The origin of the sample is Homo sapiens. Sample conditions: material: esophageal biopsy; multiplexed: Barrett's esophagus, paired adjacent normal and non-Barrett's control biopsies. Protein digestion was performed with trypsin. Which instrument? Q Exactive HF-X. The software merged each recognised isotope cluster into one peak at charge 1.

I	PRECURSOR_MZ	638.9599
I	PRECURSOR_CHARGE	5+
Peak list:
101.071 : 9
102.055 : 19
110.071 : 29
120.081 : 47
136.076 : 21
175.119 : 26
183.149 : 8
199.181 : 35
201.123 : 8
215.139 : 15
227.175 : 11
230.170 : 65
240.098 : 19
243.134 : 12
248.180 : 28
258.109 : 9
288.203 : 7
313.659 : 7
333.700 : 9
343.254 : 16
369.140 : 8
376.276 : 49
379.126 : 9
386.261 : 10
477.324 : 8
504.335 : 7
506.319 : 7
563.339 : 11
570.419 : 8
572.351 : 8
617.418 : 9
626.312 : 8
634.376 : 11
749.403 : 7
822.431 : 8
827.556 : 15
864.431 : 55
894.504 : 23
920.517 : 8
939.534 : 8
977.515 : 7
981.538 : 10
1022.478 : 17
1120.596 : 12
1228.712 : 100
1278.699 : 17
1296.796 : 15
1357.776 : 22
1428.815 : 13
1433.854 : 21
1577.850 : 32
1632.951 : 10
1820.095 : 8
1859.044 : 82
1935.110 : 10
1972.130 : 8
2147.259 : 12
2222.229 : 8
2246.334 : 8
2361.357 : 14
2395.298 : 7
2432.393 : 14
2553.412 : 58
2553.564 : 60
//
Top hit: [TMT6plex]-IYGADDIELLPEAQHK[TMT6plex]AEVYTK[TMT6plex]
Match confidence: 99%
Could also be: none
Precursor mass error: +3.2 ppm
Precursor neutral mass: 3189.763 Da
Order taken from the database: E8-L9, P11-E12, A13-Q14, A17-Y20
Assignments: imm(Q) at 101.07 | imm(E) at 102.06 | imm(H) at 110.07 | imm(Y) at 136.08 | tag ion at 230.17 | b1 at 343.25 | y1 at 376.28 | y2 at 477.32 | b2 at 506.32 | b3 at 563.34 | b4 at 634.38 | b5 at 749.40 | b6 at 864.43 | internal PEAQHK[TMT6plex] at 920.52 | y6 at 939.53 | b7 at 977.52 | y7 at 1296.80 | y8 at 1433.85 | y10 at 1632.95 | y12 at 1859.04 | y13 at 1972.13